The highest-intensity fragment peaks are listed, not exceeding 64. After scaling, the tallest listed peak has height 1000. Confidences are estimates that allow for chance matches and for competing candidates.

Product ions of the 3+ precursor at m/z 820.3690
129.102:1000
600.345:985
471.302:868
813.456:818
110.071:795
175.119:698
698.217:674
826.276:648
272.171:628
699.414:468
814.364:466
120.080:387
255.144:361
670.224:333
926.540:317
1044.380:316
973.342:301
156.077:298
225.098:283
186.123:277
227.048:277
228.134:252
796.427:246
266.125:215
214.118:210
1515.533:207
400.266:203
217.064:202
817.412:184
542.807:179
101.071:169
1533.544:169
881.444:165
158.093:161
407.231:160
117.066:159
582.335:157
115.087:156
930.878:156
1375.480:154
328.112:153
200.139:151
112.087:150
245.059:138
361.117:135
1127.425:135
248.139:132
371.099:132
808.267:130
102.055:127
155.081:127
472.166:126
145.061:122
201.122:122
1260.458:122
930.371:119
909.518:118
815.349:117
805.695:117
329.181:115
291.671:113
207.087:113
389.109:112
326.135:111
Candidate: C[+39.9949]TGSGDHQFATDDGTLNVEAKPR
How sure: 0.75
Could also be: something else (0.25)
Observed mass: 2458.085 Da
Annotation:
| m/z | ion |
|---|---|
| 101.071 | Q immonium |
| 102.055 | E immonium |
| 110.071 | H immonium |
| 112.087 | R-NH3 immonium |
| 117.066 | internal-GS-CO |
| 120.080 | F immonium |
| 145.061 | internal-GS |
| 158.093 | y1-NH3 |
| 175.119 | y1 |
| 186.123 | internal-NV-CO |
| 200.139 | internal-AK |
| 214.118 | internal-NV |
| 217.064 | a2 |
| 227.048 | b2-H2O |
| 228.134 | internal-LN |
| 245.059 | b2 |
| 255.144 | y2-NH3 |
| 266.125 | internal-HQ |
| 272.171 | y2 |
| 291.671 | y5-H2O++ |
| 329.181 | internal-TLN |
| 361.117 | a4 |
| 371.099 | b4-H2O |
| 389.109 | b4 |
| 400.266 | y3 |
| 407.231 | y7++ |
| 471.302 | y4 |
| 542.807 | y10++ |
| 582.335 | y5-H2O |
| 600.345 | y5 |
| 670.224 | a7 |
| 698.217 | b7 |
| 699.414 | y6 |
| 796.427 | y7-NH3 |
| 808.267 | b8-H2O |
| 813.456 | y7 |
| 814.364 | prec-H2O+++ |
| 817.412 | y15++ |
| 826.276 | b8 |
| 881.444 | y16++ |
| 909.518 | y8-NH3 |
| 926.540 | y8 |
| 930.371 | b18++ |
| 930.878 | b18++ iso1 |
| 973.342 | b9 |
| 1044.380 | b10 |
| 1127.425 | b11-H2O |
| 1260.458 | b12 |
| 1375.480 | b13 |
| 1515.533 | b15-H2O |
| 1533.544 | b15 |

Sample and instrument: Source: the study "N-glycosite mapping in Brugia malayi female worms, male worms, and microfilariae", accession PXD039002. The biological material was derived from Brugia malayi. Experimental condition: material: whole worms; time: adult male; treatment: PNGase F deglycosylation in 18O water; extract: total tryptic peptides (no enrichment). The digesting enzyme was trypsin. The spectra were recorded on Q Exactive.